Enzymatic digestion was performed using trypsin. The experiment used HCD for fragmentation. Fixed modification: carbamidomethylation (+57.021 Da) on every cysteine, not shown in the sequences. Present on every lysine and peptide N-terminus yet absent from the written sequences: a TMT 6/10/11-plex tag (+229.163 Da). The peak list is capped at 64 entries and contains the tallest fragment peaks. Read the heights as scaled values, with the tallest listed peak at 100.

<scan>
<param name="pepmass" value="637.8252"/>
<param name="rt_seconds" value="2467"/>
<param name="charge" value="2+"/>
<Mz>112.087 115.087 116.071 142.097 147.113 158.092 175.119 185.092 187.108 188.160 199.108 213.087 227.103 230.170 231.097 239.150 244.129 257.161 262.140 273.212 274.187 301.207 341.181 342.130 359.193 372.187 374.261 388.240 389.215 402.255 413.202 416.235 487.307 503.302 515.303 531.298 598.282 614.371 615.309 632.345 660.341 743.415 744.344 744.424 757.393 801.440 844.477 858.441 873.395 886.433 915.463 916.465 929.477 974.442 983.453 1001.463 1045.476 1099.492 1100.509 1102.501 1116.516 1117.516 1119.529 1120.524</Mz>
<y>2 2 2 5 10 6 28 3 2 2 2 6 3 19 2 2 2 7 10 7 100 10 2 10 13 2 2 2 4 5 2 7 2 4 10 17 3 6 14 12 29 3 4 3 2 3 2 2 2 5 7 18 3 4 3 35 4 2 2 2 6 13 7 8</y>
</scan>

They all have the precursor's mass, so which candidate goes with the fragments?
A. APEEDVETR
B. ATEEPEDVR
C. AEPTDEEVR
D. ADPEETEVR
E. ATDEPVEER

Answer: B

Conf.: 99%
Labelled peaks:
| m/z | ion |
|---|---|
| 112.087 | R-NH3 immonium |
| 158.092 | y1-NH3 |
| 175.119 | y1 |
| 199.108 | internal-EP-CO |
| 213.087 | internal-TE-H2O |
| 227.103 | internal-EP |
| 230.170 | intact tag |
| 231.097 | internal-TE |
| 257.161 | y2-NH3 |
| 273.212 | a1 |
| 274.187 | y2 |
| 301.207 | b1 |
| 342.130 | internal-PED |
| 372.187 | y3-NH3 |
| 374.261 | a2 |
| 389.215 | y3 |
| 402.255 | b2 |
| 503.302 | a3 |
| 531.298 | b3 |
| 598.282 | y5-NH3 |
| 615.309 | y5 |
| 632.345 | a4 |
| 660.341 | b4 |
| 757.393 | b5 |
| 858.441 | a6 |
| 873.395 | y7 |
| 886.433 | b6 |
| 974.442 | y8 |
| 983.453 | b7-H2O |
| 1001.463 | b7 |